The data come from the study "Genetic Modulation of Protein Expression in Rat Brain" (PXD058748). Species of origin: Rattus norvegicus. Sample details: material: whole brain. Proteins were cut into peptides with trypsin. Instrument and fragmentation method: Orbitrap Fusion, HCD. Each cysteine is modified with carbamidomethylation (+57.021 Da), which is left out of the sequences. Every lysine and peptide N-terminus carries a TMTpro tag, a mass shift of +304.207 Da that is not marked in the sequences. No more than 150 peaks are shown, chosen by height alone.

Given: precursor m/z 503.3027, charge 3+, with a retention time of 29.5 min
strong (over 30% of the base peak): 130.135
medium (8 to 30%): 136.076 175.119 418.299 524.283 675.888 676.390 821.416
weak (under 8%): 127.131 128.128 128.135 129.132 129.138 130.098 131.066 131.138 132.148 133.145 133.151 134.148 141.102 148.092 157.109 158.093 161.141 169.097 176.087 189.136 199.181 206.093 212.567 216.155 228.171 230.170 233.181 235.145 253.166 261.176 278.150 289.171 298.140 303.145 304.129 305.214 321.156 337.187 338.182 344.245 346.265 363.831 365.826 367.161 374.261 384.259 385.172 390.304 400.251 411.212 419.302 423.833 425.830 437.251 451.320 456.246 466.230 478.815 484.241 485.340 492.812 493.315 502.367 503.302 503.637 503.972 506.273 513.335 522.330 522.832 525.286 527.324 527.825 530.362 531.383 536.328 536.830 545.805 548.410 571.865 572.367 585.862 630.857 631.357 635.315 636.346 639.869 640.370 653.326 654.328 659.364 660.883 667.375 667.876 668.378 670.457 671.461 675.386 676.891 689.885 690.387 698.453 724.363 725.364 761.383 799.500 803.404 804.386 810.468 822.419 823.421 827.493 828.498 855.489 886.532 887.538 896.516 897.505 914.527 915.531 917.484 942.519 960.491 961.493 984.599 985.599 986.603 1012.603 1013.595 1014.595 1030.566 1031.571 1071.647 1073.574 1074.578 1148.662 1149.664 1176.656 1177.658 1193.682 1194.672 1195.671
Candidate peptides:
#1 LLRPAESVYR, probability 99%
Mods: only the fixed ones
Molecular formula: C62[13C]7H115N17[15N]2O18
Monoisotopic mass: 1506.8843 Da
Precursor error: +1.3 ppm
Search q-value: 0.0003
From protein: Olfactory marker protein (Omp, P08523)
Protein positions: 45-54
Species: Rattus norvegicus
Order not shown by the fragments: none
Fragment matches: tag reporter (127.13), tag reporter (128.13), tag reporter (128.14), tag reporter (129.13), tag reporter (129.14), tag reporter (130.14), tag reporter (131.14), tag reporter (132.15), tag reporter (133.15), tag reporter (133.15), tag reporter (134.15), imm. Y (136.08), internal PA-CO (141.10), y1-H2O (157.11), y1-NH3 (158.09), internal PA (169.10), y1 (175.12), internal PAE (298.14), intact tag (305.21), y2-NH3 (321.16), y2 (338.18), b3(2+) (344.25), b4-NH3(2+) (384.26), internal PAES (385.17), a1 (390.30), y7(2+) (411.21), b1 (418.30), b1 isotope (419.30), y3 (437.25), internal PAESV (484.24), b6(2+) (492.81), b6(2+) isotope (493.32), prec(3+) (503.30), prec(3+) isotope (503.64), prec(3+) 2nd isotope (503.97), y4-H2O (506.27), y4 (524.28), y4 isotope (525.29), b7-H2O(2+) (527.32), b7-H2O(2+) isotope (527.83), b2 (531.38), b7(2+) (536.33), b7(2+) isotope (536.83), y9(2+) (545.81), b8(2+) (585.86), y5-H2O (635.32), y5 (653.33), y5 isotope (654.33), b3-NH3 (670.46), b3-NH3 isotope (671.46), y6 (724.36), y6 isotope (725.36), y7-H2O (803.40), y7-NH3 (804.39), y7 (821.42), y7 isotope (822.42), y7 2nd isotope (823.42), y8-NH3 (960.49), y8-NH3 isotope (961.49), b7 (1071.65), y9-NH3 (1073.57), y9-NH3 isotope (1074.58)